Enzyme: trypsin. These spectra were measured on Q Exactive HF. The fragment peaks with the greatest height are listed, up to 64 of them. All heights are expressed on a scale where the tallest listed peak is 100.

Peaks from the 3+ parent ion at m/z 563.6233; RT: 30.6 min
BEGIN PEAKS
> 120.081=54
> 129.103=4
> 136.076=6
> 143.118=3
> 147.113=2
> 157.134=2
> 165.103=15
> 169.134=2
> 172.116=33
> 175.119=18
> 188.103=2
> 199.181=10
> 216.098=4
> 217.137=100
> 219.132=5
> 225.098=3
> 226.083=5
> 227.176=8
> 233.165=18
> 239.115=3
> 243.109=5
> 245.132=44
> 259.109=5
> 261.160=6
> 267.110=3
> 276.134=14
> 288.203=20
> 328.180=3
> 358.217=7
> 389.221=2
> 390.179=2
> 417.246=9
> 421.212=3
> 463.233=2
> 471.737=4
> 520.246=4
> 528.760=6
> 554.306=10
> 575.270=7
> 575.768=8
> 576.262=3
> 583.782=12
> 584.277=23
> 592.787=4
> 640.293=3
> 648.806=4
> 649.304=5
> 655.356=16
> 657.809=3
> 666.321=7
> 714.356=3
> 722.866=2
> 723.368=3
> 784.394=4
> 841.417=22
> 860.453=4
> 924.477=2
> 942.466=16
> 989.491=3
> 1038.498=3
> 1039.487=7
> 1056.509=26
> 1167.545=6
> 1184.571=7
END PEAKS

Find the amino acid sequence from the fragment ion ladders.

Precursor at m/z 563.6233 and 3+, hence neutral mass 1687.848 Da.

From a start of water plus a proton (19.018), the y ions read from the C-terminal end:
y1 175.119: +156.101 = R
y2 288.203: +113.084 = L/I
y3 417.246: +129.043 = E
y4 554.306: +137.060 = H
y5 655.356: +101.050 = T
y6 784.394: +129.038 = E
y7 841.417: +57.023 = G
y8 942.466: +101.049 = T
y9 1056.509: +114.043 = N
y10 1184.571: +128.062 = Q
The last y ion falls 504.28 short of MH+, which corresponds to an open gap

We read the b series from the N-terminus, starting from a proton (1.007):
b2 245.132: +244.125 = a mass that would fit F + P, or L/I + M
b3 358.217: +113.085 = L/I

The complement of y 1184.571 lies 147.07 from b 358.217: F

That gives [244.125 Da]LFQNTGETHELR; these steps do not settle the rest. Each L may be isoleucine.

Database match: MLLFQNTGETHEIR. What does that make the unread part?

ML weighs 244.125, for the gap of 244.125.
Its calculated mass is 1687.835 Da, and the precursor gives 1687.848.

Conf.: 99%
Interpreted peaks: 120.081 = F immonium, 175.119 = y1, 188.103 = int(NT-CO), 199.181 = int(LL-CO), 216.098 = int(NT), 217.137 = a2, 227.176 = int(LL), 233.165 = int(LF-CO), 239.115 = int(TH), 243.109 = int(QN), 245.132 = b2, 261.160 = int(LF), 267.110 = int(HE), 276.134 = int(FQ), 288.203 = y2, 328.180 = y5 2+, 358.217 = b3, 389.221 = int(LFQ), 390.179 = int(FQN), 417.246 = y3, 421.212 = y7 2+, 471.737 = y8 2+, 520.246 = y9-NH3 2+, 528.760 = y9 2+, 554.306 = y4, 583.782 = y10-H2O 2+, 584.277 = y10-NH3 2+, 592.787 = y10 2+, 655.356 = y5, 657.809 = y11-NH3 2+, 666.321 = y11 2+, 714.356 = y12-NH3 2+, 722.866 = y12 2+, 723.368 = y12 2+ 13C, 784.394 = y6, 841.417 = y7, 942.466 = y8, 1038.498 = y9-H2O, 1039.487 = y9-NH3, 1056.509 = y9, 1167.545 = y10-NH3, 1184.571 = y10